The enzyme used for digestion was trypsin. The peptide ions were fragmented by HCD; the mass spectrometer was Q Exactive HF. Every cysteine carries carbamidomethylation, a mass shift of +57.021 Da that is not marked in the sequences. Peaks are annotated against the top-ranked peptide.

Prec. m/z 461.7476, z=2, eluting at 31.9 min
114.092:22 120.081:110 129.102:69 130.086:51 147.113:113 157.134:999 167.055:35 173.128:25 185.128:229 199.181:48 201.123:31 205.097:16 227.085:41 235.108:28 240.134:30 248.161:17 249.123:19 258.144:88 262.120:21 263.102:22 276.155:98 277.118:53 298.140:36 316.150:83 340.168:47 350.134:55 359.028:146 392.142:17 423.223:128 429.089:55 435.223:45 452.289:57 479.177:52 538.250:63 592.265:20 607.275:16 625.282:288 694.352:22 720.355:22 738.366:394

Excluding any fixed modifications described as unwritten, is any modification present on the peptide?
The answer is no.

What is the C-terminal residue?
K, lysine.

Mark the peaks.
157.134 a_2
738.366 y_6
625.282 y_5
185.128 b_2
423.223 y_3
147.113 y_1
120.081 imm F
276.155 y_2
258.144 y_2-H2O
316.150 int(ISD)
129.102 y_1-H2O
538.250 y_4
350.134 int(SDF)
277.118 int(FE)
479.177 int(SDFE)
130.086 y_1-NH3
298.140 int(ISD-H2O)
201.123 int(IS)
235.108 int(DF-CO)
173.128 int(IS-CO)
263.102 int(DF)
720.355 y_6-H2O
249.123 int(FE-CO)
392.142 int(DFE)
607.275 y_5-H2O

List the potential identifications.
AIISDFEK, probable